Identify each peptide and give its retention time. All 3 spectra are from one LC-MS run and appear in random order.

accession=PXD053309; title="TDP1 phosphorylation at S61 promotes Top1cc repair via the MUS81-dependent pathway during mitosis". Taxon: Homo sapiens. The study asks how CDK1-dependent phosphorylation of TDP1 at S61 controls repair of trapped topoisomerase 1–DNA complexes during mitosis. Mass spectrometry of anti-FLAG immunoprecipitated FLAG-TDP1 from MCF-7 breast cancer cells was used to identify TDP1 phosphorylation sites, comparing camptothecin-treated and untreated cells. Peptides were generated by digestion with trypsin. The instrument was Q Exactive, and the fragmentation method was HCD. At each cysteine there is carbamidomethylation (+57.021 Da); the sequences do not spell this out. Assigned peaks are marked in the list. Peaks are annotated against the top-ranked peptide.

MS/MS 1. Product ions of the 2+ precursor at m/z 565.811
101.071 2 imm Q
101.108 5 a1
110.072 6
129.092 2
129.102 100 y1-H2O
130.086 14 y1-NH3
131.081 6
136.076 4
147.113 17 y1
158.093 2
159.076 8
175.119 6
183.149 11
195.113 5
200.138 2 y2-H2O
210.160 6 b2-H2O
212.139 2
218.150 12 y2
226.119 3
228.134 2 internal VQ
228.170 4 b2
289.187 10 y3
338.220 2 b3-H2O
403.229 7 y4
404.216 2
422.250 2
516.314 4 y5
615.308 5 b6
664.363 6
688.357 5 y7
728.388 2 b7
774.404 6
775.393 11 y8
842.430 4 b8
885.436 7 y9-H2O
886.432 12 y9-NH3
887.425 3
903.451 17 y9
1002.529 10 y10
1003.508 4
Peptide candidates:
- KVQSGN[Deamidated]INAAK, probability 98%
Elution time: 10.1 minutes

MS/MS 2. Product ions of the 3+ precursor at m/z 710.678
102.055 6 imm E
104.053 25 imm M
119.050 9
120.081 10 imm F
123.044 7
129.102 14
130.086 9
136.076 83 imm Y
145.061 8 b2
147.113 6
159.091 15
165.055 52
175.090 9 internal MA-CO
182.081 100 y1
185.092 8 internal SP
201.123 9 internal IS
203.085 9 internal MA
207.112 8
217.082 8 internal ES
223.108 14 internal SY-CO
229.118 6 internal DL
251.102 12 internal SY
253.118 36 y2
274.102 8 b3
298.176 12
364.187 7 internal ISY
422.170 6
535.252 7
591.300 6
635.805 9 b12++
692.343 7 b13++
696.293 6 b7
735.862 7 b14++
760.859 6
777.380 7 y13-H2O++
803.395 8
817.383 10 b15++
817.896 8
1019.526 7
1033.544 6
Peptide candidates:
- SGESPTHFKADLISYLMAY, probability 99%
Elution time: 37.7 minutes

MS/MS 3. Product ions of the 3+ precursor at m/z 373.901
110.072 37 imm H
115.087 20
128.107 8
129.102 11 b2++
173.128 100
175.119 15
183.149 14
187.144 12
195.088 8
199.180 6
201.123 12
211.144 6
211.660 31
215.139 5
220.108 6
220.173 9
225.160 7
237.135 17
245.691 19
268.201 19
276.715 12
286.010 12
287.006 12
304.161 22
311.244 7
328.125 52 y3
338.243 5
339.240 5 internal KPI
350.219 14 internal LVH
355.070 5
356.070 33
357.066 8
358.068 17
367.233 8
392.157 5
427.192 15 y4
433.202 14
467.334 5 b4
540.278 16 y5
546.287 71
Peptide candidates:
- KKPILLVHGD, probability 99%
Elution time: 18.0 minutes